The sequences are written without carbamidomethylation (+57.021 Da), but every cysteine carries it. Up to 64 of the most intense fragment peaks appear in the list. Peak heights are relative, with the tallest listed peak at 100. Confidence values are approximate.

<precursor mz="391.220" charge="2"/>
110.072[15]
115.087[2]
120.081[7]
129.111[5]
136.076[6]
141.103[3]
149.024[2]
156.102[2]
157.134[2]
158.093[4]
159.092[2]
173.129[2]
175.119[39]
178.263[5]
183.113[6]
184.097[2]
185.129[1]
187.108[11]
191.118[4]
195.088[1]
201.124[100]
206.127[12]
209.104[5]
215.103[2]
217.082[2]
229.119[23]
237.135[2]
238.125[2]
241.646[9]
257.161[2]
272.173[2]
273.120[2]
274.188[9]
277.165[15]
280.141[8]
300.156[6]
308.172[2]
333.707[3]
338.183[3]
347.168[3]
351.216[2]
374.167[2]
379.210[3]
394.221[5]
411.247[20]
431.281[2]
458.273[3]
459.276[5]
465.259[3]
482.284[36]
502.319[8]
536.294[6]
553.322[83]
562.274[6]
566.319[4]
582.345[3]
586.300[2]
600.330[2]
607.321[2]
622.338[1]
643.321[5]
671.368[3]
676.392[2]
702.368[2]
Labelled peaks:
y1 +R 175.119
y2 +V 274.188
y3 +H 411.247
y4 +A 482.284
y4^2 241.646
y5 +A 553.322
y5^2 277.165
y6^2 +L 333.707
b2 +DL 229.119
b3 +A 300.156
b6 +AHV 607.321
y1-17 158.093
y2-17 257.161
y3-17 394.221
y4-17 465.259
y5-17 536.294
a2 201.124
int LA-28 157.134
int LA 185.129
int AH 209.104
int HV 237.135
int AAH 280.141
int AHV 308.172
int AAHV 379.210
imm(H) 110.072
Proposed sequence: DLAAHVR
Confidence in the match: 99%
PTMs: none; Formula: C33H56N12O10; Calculated mass: 780.4242 Da; Intensity explained: 75%; Backbone bonds with an ion: 6 of 6; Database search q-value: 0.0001; Neutral mass: 780.425 Da; Residues whose order the peaks leave open: none

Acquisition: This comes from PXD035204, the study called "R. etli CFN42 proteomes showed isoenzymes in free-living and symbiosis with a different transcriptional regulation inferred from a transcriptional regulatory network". Organism of origin: Rhizobium etli CFN 42. The sample: strain: CFN42; material: free-living cells; setting: free-living culture; time: 6 h growth; medium: minimal medium with ammonium chloride and succinate. Peptides were generated by digestion with trypsin. Acquisition details: instrument LTQ, fragmentation HCD.